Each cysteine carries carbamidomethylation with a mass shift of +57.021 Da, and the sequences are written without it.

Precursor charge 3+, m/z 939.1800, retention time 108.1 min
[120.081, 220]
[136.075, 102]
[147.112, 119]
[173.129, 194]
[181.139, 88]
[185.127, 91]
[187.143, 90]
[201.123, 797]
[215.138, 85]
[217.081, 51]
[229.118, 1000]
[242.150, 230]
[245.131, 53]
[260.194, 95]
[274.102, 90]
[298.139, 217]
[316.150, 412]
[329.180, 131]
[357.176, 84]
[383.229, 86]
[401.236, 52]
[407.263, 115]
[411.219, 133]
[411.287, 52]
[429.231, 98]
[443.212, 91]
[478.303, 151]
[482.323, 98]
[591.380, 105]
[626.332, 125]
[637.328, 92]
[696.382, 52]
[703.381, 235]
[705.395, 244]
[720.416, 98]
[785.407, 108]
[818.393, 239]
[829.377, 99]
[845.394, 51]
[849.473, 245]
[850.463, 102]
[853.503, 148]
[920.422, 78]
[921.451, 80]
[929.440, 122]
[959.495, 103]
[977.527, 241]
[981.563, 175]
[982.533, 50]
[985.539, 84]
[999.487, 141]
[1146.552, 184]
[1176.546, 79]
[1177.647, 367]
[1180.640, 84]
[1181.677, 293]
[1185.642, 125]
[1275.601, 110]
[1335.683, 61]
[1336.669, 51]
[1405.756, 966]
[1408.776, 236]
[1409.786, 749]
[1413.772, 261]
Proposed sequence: [Carbamyl]-NASLARLDLERKVESLQEEIAFLK
ID confidence: fairly high
Modifications: carbamylation on the N-terminus | Formula: C123H207N35O40 | Precursor error: -2.1 ppm | Share of listed intensity explained: 35% | Cleavages seen: 10 of 23 | Protein match: Vimentin (VIM, P08670) | Species: Homo sapiens | Stretches of unproven order: N1-K12, V13-E14, S15-L16
Marked peaks: 120.081 [Imm-F], 147.112 [y1], 260.194 [y2], 298.139 [int VES-18], 316.150 [int VES], 329.180 [int SLQ], 407.263 [y3], 429.231 [int VESL], 443.212 [int EEIA], 478.303 [y4], 591.380 [y5], 703.381 [y12(2+)], 720.416 [y6], 849.473 [y7], 977.527 [y8], 1177.647 [y10], 1185.642 [y20-17(2+)], 1405.756 [y12]

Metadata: The sample was sourced from Homo sapiens. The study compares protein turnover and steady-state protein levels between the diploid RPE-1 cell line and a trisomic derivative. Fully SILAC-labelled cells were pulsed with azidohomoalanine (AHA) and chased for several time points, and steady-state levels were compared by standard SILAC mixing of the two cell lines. Sample details: strain: RPE-1; material: cells. The fragmentation method was HCD.